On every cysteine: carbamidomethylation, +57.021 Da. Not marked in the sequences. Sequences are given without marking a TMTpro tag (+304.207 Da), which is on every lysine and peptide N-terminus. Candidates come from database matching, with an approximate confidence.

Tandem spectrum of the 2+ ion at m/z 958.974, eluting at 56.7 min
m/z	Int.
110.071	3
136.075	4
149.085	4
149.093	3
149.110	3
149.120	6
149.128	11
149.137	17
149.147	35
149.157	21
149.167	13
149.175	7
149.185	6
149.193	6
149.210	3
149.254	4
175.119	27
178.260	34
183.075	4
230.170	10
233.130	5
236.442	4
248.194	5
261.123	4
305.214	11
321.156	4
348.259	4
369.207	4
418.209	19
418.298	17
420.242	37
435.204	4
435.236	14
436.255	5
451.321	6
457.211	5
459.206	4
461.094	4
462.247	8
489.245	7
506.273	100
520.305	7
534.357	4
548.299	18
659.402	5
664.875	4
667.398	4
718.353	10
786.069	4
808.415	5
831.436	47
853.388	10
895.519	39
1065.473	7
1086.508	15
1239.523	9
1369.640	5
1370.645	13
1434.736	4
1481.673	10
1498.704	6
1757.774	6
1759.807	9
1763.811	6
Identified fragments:
  175.119 y1 +R
  435.236 y3 +PY
  506.273 y4 +A
  718.353 y6 +PD
  831.436 y7 +I
  1369.640 y11
  420.242 b1 +D
  548.299 b2 +Q
  808.415 b4 +PY
  1086.508 b6 +YD
  321.156 y2-NH3
  418.209 y3-NH3
  489.245 y4-NH3
  520.305 a2
  233.130 int. PY-CO
  261.123 int. PY
  136.075 Y immonium
  305.214 whole tag
Candidate: DQPYYDIPDAPYR, high, 99%
Modifications: only the fixed ones; Molecular formula: C82[13C]7H126N18[15N]2O27; Calculated monoisotopic mass: 1915.9277 Da; Matched intensity: 46%; Cleavages seen: 8 of 12; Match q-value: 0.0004; Protein's organism: Mus musculus; Measured neutral mass: 1915.933 Da; Residues the ladder does not order: P3-Y4, Y5-D6, P8-D9, P11-Y12

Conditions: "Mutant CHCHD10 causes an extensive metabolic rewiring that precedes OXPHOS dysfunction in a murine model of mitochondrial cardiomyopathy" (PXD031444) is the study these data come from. Taxon: Mus musculus. The sample: material: heart. Enzyme used for proteolysis: trypsin. Data were collected with HCD fragmentation on Orbitrap Fusion Lumos.